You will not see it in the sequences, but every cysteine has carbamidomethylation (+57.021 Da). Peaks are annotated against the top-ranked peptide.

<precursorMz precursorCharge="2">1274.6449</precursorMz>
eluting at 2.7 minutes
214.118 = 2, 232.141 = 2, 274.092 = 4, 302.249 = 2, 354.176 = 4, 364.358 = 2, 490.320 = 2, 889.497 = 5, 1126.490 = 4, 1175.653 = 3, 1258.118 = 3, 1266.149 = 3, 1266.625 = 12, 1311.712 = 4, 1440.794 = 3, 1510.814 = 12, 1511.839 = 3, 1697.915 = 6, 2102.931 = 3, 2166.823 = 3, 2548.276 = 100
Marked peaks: 232.14: y2 +GR; 889.50: y8; 1311.71: y12; 1510.81: y14 +AQ; 214.12: b2 +NV; 354.18: b4-H2O; 1266.15: parent-NH3 2+; 2548.28: parent
Likeliest peptide: NVSAYSTESVAQHTLACALSLLGR (60%)

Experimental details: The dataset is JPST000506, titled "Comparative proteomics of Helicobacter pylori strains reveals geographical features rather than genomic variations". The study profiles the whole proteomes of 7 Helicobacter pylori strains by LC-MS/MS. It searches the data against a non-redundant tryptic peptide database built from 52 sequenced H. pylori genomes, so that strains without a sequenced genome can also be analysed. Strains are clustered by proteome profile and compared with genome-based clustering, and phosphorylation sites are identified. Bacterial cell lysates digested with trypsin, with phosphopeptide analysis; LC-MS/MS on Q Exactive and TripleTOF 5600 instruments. Sample conditions: organism: Helicobacter pylori. Protease used: trypsin.